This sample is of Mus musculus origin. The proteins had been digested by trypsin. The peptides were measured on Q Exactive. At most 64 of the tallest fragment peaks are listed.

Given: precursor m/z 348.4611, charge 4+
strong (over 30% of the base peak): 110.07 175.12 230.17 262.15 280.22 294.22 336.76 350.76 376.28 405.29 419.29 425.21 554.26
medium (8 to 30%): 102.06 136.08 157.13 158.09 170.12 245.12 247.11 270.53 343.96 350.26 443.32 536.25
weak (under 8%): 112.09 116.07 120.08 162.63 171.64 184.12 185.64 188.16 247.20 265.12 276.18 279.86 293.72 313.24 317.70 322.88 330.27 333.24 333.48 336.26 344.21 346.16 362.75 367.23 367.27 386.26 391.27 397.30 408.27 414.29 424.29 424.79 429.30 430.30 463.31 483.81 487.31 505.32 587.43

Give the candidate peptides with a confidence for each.
[+229.1629]-K[+229.1629]LHEYSR (very high, 99%)

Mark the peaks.
110.07 (imm(H)) | 230.17 (tag ion) | 350.76 (b2++) | 294.22 (b1++) | 425.21 (y3) | 419.29 (b3++) | 554.26 (y4) | 175.12 (y1) | 262.15 (y2) | 136.08 (imm(Y)) | 102.06 (imm(E)) | 245.12 (y2-NH3) | 158.09 (y1-NH3) | 343.96 (prec-H2O++++) | 536.25 (y4-H2O) | 483.81 (b4++) | 112.09 (imm(R-NH3)) | 344.21 (prec-NH3++++) | 279.86 (b3+++) | 587.43 (b1) | 322.88 (b4+++) | 346.16 (y5++)